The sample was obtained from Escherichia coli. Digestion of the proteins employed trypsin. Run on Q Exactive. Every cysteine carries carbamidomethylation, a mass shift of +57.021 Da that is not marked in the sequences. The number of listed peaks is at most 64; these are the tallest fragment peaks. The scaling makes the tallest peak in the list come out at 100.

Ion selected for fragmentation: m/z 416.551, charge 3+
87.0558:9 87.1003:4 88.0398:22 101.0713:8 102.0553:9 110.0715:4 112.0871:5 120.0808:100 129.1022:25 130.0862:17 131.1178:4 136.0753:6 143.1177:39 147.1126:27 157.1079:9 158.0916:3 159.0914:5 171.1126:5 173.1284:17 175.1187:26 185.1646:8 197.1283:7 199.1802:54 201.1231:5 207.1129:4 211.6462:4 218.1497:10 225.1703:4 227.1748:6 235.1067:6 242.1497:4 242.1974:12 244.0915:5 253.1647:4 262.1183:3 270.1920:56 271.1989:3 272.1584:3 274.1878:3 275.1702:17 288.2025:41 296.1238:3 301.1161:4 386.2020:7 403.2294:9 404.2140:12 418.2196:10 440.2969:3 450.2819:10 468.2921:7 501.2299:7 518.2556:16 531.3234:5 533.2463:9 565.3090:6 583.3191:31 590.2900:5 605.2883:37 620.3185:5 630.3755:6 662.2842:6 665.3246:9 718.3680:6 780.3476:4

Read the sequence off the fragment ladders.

Precursor record: m/z 416.551 | charge 3+ | neutral mass 1246.631 Da.

y-ion ladder, read starting at the C-terminus, from H2O plus a proton (19.018):
y1 147.1126: +128.0948 = K
y2 218.1497: +71.0371 = A
y3 275.1702: +57.0205 = G
y4 404.2140: +129.0438 = E
y5 518.2556: +114.0416 = N
y6 665.3246: +147.0690 = F
y7 780.3476: +115.0230 = D
What is left from the last y ion to MH+: 467.29 = a gap, left open

b series, reading in from the N-terminus, initial value a proton (1.007):
b2 270.1920: +269.1847 = a gap that may be L/I + R (this step gives no order)
b4 468.2921: +198.1001 = a gap that may be P + T (this step gives no order)
b5 583.3191: +115.0270 = D

What the steps support is <gap 269.1847><gap 198.1001>DFNEGAK; they leave the rest open.

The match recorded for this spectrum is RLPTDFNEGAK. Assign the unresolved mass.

Gap 269.1847 -> RL (269.185)
Gap 198.1001 -> PT (198.100)
Its calculated mass is 1246.631 Da, and the precursor gives 1246.631.

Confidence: 99%
Peak assignments:
m/z 87.0558: immonium N
m/z 88.0398: immonium D
m/z 102.0553: immonium E
m/z 112.0871: immonium R-NH3
m/z 120.0808: immonium F
m/z 129.1022: y1-H2O
m/z 130.0862: y1-NH3
m/z 147.1126: y1
m/z 175.1187: b3-H2O++
m/z 201.1231: y2-NH3
m/z 218.1497: y2
m/z 242.1974: a2
m/z 244.0915: internal NE
m/z 253.1647: b2-NH3
m/z 262.1183: internal FN
m/z 270.1920: b2
m/z 275.1702: y3
m/z 301.1161: internal NEG
m/z 386.2020: y4-H2O
m/z 404.2140: y4
m/z 440.2969: a4
m/z 450.2819: b4-H2O
m/z 468.2921: b4
m/z 501.2299: y5-NH3
m/z 518.2556: y5
m/z 565.3090: b5-H2O
m/z 583.3191: b5
m/z 665.3246: y6
m/z 780.3476: y7